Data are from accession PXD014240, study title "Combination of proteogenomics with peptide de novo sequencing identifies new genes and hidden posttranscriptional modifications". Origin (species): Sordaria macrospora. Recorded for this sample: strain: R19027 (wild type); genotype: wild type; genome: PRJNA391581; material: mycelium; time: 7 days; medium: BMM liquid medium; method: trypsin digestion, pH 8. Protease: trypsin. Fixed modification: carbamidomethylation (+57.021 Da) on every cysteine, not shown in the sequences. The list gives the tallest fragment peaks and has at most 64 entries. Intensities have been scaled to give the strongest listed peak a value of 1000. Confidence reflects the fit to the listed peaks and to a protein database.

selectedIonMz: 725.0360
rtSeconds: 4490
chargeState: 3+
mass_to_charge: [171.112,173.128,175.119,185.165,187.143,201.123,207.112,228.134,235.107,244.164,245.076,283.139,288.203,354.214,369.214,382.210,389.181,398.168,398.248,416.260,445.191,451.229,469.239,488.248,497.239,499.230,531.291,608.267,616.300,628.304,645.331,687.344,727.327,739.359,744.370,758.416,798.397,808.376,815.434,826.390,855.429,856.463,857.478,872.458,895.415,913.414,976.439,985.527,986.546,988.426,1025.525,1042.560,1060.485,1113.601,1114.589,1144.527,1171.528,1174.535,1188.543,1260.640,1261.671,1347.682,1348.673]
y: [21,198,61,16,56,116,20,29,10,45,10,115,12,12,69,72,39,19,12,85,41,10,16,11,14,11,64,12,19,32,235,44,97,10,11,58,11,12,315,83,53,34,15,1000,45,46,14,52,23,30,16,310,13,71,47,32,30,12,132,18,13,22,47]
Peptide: SLEDPGQVSFAGIGGLNDQIR 0.99
Modifications: none | Monoisotopic mass: 2172.0811 Da | Intensity explained: 84% | Bond coverage: 16 of 20 | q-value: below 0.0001 | Protein: AAA+ ATPase domain-containing protein (SMACR_00315, A0A8S9A1C7) | Residues: 124-144 | Organism: Sordaria macrospora | Neutral mass: 2172.086 Da | Order not fixed by the main ion series: S1-L2, E3-D4, P5-Q7
Peak annotations:
171.112 int(GI)
173.128 a2+
175.119 y1+
201.123 b2+
207.112 int(SF-CO)
228.134 int(QV)
235.107 int(SF)
245.076 int(ED)
283.139 int(PGQ)
288.203 y2+
382.210 int(PGQV)
398.168 int(DPGQ)
398.248 y3-H2O+
416.260 y3+
445.191 b4+
469.239 int(PGQVS)
531.291 y4+
628.304 y5-NH3+
645.331 y5+
727.327 b7+
758.416 y6+
798.397 y7-NH3+
808.376 b8-H2O+
815.434 y7+
826.390 b8+
855.429 y8-NH3+
872.458 y8+
895.415 b9-H2O+
913.414 b9+
985.527 y9+
1025.525 y10-NH3+
1042.560 y10+
1060.485 b10+
1113.601 y11+
1171.528 b12-NH3+
1188.543 b12+
1347.682 y13+